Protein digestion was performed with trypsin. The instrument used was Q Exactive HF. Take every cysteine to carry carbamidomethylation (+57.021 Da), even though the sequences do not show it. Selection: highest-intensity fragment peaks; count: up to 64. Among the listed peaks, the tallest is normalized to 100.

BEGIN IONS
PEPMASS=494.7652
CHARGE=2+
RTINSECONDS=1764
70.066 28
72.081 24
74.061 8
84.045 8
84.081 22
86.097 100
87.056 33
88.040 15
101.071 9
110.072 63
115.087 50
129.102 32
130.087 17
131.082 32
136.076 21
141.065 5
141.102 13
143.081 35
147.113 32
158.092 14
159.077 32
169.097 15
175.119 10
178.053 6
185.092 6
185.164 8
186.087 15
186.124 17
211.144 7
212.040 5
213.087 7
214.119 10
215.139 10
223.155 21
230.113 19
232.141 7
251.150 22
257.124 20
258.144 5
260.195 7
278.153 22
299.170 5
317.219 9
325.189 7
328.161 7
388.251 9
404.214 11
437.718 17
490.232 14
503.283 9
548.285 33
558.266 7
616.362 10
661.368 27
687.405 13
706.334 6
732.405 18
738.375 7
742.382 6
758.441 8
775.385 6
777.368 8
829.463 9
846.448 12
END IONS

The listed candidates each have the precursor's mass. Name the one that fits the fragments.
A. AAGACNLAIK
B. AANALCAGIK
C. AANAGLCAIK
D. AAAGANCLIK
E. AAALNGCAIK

B. Matches (b and y ions) = 4 for A, 11 for B, 8 for C, 5 for D and 6 for E.

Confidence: 99%
Peak labels:
- y1, 147.113
- y2, 260.195
- y3, 317.219
- y4, 388.251
- y5, 548.285
- y6, 661.368
- y7, 732.405
- y8, 846.448
- b2, 143.081
- b3, 257.124
- b4, 328.161
- y1-H2O, 129.102
- y1-NH3, 130.087
- a2, 115.087
- internal-NAL, 299.170
- imm. K-NH3, 84.081
- imm. L/I, 86.097
- imm. N, 87.056